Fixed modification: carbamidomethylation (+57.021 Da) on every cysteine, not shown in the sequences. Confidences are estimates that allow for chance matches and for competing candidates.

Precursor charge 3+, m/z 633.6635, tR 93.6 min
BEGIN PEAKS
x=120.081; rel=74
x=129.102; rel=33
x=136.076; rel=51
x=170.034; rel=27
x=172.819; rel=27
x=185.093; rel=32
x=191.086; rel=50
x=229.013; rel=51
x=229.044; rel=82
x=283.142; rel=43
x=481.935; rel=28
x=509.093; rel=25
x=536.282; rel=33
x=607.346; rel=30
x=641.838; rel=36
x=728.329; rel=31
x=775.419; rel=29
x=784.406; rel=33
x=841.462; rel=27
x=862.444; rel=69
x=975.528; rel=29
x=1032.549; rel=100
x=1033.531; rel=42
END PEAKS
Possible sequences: {"M[+15.9949]AIVADHLGLSWTELAR": "high"}
Intensity explained: 35% | Bond coverage: 6 of 16 | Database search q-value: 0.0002 | Protein match: Ankyrin-3 (ANK3, Q12955) | Residues: 4094-4110 | Organism: Homo sapiens | Neutral mass: 1897.969 Da
Ion assignments: 191.086 (a2), 641.838 (y11²⁺), 775.419 (y6), 784.406 (y14²⁺), 862.444 (y7), 975.528 (y8), 1032.549 (y9)

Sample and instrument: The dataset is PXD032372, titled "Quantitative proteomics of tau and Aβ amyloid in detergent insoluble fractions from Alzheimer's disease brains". This one is from Homo sapiens. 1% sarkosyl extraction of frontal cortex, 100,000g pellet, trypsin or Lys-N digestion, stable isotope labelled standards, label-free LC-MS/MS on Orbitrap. Recorded for this sample: material: frontal cortex; clinical group: Alzheimer's disease. The digest was prepared with trypsin. Peptides were fragmented with HCD and the spectra were recorded on Orbitrap Eclipse.